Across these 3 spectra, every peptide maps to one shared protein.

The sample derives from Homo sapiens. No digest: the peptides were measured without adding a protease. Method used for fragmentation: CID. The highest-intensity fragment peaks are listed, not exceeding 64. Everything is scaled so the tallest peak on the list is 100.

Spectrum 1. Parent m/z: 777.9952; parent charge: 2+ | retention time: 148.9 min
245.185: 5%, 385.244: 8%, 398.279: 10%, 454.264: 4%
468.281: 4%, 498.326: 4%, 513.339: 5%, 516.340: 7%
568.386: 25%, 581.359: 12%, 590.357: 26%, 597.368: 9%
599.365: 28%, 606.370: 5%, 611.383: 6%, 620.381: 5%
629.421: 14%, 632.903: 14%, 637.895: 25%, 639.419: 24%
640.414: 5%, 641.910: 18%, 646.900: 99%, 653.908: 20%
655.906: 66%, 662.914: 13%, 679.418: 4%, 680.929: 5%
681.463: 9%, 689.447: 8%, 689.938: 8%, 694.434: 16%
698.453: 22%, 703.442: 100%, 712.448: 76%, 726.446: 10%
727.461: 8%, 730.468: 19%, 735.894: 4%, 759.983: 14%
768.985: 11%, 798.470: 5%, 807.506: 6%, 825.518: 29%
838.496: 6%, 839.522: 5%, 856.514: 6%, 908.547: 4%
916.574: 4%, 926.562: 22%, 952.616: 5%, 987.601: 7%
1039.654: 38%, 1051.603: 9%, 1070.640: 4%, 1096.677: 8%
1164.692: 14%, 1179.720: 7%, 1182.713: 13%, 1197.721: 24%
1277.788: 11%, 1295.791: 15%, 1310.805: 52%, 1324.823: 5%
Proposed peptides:
- KLGVGIASVTLGTLLI, 99%
Annotation: y2 = 245.185 | int LGTL = 385.244 | b4 = 398.279 | y5-H2O = 498.326 | y5 = 516.340 | b6 = 568.386 | b13-H2O(2+) = 590.357 | b13(2+) = 599.365 | y6 = 629.421 | b7 = 639.419 | b14-H2O(2+) = 646.900 | b14(2+) = 655.906 | a8 = 698.453 | b15-H2O(2+) = 703.442 | b15(2+) = 712.448 | b8 = 726.446 | y7 = 730.468 | parent-H2O(2+) = 768.985 | b9-H2O = 807.506 | b9 = 825.518 | b10-H2O = 908.547 | y9 = 916.574 | b10 = 926.562 | y10 = 987.601 | b11 = 1039.654 | b12 = 1096.677 | b13-H2O = 1179.720 | b13 = 1197.721 | y14-H2O = 1295.791 | b14 = 1310.805

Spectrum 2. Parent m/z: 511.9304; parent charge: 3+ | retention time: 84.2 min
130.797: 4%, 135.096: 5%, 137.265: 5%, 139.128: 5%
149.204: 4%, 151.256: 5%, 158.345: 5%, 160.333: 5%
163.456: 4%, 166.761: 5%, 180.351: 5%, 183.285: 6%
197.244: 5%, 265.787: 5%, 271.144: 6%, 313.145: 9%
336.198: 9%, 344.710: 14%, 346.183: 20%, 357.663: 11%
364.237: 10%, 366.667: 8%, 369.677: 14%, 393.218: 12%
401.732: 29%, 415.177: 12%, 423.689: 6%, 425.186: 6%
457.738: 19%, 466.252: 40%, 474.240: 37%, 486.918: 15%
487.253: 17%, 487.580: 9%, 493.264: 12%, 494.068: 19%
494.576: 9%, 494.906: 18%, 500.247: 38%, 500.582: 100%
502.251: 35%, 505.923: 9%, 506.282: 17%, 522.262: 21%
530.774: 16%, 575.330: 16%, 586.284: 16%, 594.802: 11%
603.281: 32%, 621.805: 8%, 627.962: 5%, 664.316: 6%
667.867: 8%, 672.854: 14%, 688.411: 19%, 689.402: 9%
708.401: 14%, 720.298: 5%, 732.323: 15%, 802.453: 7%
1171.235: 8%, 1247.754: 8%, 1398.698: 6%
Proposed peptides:
- LHLPNLNEEQRNG, 99%
Annotation: b6-NH3(2+) = 336.198 | b6(2+) = 344.710 | y3 = 346.183 | y6-H2O(2+) = 357.663 | b3 = 364.237 | y6(2+) = 366.667 | b7-NH3(2+) = 393.218 | b7(2+) = 401.732 | y7-NH3(2+) = 415.177 | y7(2+) = 423.689 | b8-NH3(2+) = 457.738 | b8(2+) = 466.252 | y4 = 474.240 | parent-H2O(3+) = 505.923 | b9-NH3(2+) = 522.262 | b9(2+) = 530.774 | b5 = 575.330 | b10-NH3(2+) = 586.284 | b10(2+) = 594.802 | y5 = 603.281 | b11(2+) = 672.854 | b6 = 688.411 | y6 = 732.323 | b7 = 802.453

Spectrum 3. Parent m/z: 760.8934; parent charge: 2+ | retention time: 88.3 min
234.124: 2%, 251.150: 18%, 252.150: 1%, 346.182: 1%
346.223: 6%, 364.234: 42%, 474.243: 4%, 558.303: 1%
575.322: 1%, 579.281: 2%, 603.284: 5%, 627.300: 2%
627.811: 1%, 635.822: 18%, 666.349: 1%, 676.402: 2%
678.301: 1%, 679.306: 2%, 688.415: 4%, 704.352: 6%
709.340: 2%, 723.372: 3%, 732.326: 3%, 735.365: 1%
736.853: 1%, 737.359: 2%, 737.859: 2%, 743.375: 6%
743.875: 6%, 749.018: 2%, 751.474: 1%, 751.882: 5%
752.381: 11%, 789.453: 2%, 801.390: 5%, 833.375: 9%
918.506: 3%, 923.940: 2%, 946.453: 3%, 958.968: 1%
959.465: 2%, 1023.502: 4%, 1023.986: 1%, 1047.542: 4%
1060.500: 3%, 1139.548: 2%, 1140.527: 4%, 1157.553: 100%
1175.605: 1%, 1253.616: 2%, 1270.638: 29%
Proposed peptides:
- LHLPNLTEEQRNG, 99%
Annotation: b2 = 251.150 | y3 = 346.182 | b3-H2O = 346.223 | b3 = 364.234 | y4 = 474.243 | b5-NH3 = 558.303 | y10(2+) = 579.281 | y5 = 603.284 | y11(2+) = 635.822 | b6 = 688.415 | y12(2+) = 704.352 | b12(2+) = 723.372 | y6 = 732.326 | parent-H2O(2+) = 751.882 | parent-NH3(2+) = 752.381 | b7 = 789.453 | y7 = 833.375 | b8 = 918.506 | y8 = 946.453 | b9 = 1047.542 | y9 = 1060.500 | y10-H2O = 1139.548 | y10-NH3 = 1140.527 | y10 = 1157.553 | b10 = 1175.605 | y11-NH3 = 1253.616 | y11 = 1270.638

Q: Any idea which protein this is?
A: Immunoglobulin G-binding protein A (spa, P38507, Staphylococcus aureus).

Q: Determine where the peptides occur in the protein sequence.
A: KLGVGIASVTLGTLLI (11-26), LHLPNLNEEQRNG (228-240), LHLPNLTEEQRNG (286-298).

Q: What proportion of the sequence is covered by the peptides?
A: 42 of 508 residues; coverage 8%.